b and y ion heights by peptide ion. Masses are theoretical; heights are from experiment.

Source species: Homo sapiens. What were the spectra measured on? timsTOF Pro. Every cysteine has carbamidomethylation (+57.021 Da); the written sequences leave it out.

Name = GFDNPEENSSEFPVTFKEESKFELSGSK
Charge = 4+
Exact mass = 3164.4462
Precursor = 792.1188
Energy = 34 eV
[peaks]
906.9725 = 100 [y16++]
684.8539 = 92 [y12++]
808.9119 = 91 [y14++]
434.1670 = 83 [b4]
963.4312 = 80 [b17++]
980.5068 = 75 [y17++]
1240.6056 = 74 [y11]
320.1241 = 64 [b3]
531.2198 = 64 [b5]
491.7638 = 62 [y9++]
903.3479 = 61 [b8]
1088.5441 = 60 [y19++]
1045.0281 = 56 [y18++]
491.2824 = 49 [y5]
660.2624 = 45 [b6]
1077.4120 = 45 [b10]
767.3934 = 44 [y7]
620.3250 = 42 [y6]
1111.5630 = 32 [y10]
1353.5229 = 29 [b12]
858.4462 = 8 [y15++]
END

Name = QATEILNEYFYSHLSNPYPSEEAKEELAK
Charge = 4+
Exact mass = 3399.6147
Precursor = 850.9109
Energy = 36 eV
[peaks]
543.2773 = 100 [b5]
846.4098 = 80 [y15++]
615.8143 = 67 [y11++]
697.3459 = 58 [y12++]
394.7292 = 43 [y7++]
589.3192 = 39 [y5]
1096.5289 = 37 [y19++]
788.4512 = 34 [y7]
1062.5103 = 34 [b9]
1604.7803 = 34 [y14]
745.8723 = 33 [y13++]
770.4043 = 33 [b7]
1230.6212 = 33 [y11]
717.4141 = 32 [y6]
902.9518 = 31 [y16++]
971.4813 = 30 [y17++]
917.4938 = 29 [y8]
523.7719 = 28 [y9++]
1429.6796 = 27 [y24++]
955.9496 = 26 [b16++]
1046.5364 = 25 [y9]
1133.5685 = 25 [y10]
460.2766 = 24 [y4]
855.4121 = 23 [b14++]
1014.9973 = 23 [y18++]
1086.0077 = 23 [b18++]
430.1932 = 22 [b4]
802.8937 = 22 [y14++]
898.9282 = 21 [b15++]
899.4469 = 20 [b8]
656.3614 = 19 [b6]
301.1506 = 13 [b3]
1209.5786 = 9 [b10]
1393.6846 = 4 [y12]
END

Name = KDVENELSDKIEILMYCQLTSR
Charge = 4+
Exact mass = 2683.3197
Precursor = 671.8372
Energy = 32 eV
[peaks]
813.9329 = 100 [b14++]
476.2827 = 89 [y4]
363.1987 = 79 [y3]
757.3909 = 69 [b13++]
700.8488 = 65 [b12++]
764.3719 = 62 [y6]
343.1976 = 44 [b3]
464.2213 = 36 [y7++]
1030.4688 = 28 [b9]
604.3413 = 11 [y5]
END

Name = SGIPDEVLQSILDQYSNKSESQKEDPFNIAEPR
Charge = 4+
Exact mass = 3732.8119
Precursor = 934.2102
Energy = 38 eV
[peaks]
594.2882 = 100 [y10++]
943.4996 = 77 [y8]
811.4196 = 74 [b8]
765.8810 = 65 [y13++]
472.2534 = 63 [y8++]
272.1717 = 55 [y2]
585.3355 = 43 [y5]
472.2514 = 38 [y4]
699.3784 = 36 [y6]
529.7669 = 34 [y9++]
1184.0642 = 34 [y20++]
470.2245 = 33 [b5]
1187.5691 = 30 [y10]
1058.5265 = 30 [y9]
698.3356 = 28 [b7]
599.2672 = 26 [b6]
1139.5942 = 23 [b11]
1241.5776 = 19 [y21++]
END

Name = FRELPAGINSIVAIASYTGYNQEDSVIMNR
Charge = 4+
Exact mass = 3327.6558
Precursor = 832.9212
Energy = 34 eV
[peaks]
533.2864 = 100 [y4]
649.3668 = 93 [b12++]
763.8488 = 75 [y13++]
543.2905 = 65 [b10++]
386.2110 = 61 [b7++]
442.7531 = 59 [b8++]
834.4138 = 59 [y7]
603.2826 = 56 [y10++]
684.8853 = 56 [b13++]
888.8965 = 56 [y15++]
1066.0099 = 55 [y19++]
420.2024 = 51 [y3]
1091.5150 = 51 [y9]
713.3250 = 50 [y12++]
884.4988 = 48 [b8]
499.7745 = 47 [b9++]
289.1619 = 46 [y2]
546.3035 = 45 [b4]
599.8326 = 45 [b11++]
776.9459 = 41 [b15++]
546.2611 = 41 [y9++]
1297.7263 = 40 [b12]
433.2194 = 40 [b3]
1016.4756 = 39 [y18++]
820.4620 = 37 [b16++]
845.3805 = 35 [y14++]
952.5175 = 32 [b18++]
1198.6578 = 31 [b11]
741.4274 = 30 [b14++]
924.4150 = 30 [y16++]
998.5418 = 28 [b9]
1085.5739 = 28 [b10]
632.3549 = 26 [y5]
719.3868 = 26 [y6]
771.4148 = 25 [b7]
963.4564 = 23 [y8]
1205.5579 = 17 [y10]
1526.6904 = 17 [y13]
714.3933 = 12 [b6]
END